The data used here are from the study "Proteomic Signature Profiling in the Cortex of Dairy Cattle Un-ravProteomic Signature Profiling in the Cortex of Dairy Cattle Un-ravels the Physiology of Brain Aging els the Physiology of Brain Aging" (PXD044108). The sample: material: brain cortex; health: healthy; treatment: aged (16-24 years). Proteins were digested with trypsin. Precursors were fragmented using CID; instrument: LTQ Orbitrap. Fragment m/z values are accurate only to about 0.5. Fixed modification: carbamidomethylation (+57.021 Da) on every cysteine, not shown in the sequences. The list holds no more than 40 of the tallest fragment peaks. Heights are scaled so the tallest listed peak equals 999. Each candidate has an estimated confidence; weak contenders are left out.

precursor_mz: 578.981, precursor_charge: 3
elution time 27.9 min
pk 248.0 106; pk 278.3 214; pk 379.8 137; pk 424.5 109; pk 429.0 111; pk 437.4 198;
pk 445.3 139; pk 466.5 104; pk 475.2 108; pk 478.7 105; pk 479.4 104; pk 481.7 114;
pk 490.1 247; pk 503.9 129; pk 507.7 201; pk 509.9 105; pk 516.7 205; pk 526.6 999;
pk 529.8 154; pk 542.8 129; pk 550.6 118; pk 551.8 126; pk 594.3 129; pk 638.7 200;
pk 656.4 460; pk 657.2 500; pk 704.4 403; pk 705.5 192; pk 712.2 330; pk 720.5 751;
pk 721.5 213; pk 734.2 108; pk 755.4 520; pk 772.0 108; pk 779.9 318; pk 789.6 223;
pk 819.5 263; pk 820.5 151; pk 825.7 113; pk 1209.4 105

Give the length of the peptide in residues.
Peptide length = 17 residues.

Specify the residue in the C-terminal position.
Residue: lysine (K).

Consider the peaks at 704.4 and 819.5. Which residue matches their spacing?
The spacing of 115.1 matches aspartate (D), whose residue mass is 115.0.

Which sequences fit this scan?
  SAHKGLKGHDAQGTLSK | 99%

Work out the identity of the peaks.
278.3 -> b3-H2O, 478.7 -> y9²⁺, 516.7 -> b10²⁺, 526.6 -> y15³⁺, 542.8 -> b11-H2O²⁺, 551.8 -> b11²⁺, 594.3 -> b6, 656.4 -> y13²⁺, 704.4 -> y7, 720.5 -> y14²⁺, 819.5 -> y8, 820.5 -> y8 isotope

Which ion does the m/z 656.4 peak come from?
The peak at m/z 656.4 is the ion y13²⁺, which here means the last 13 residues (GLKGHDAQGTLSK), charge 2+.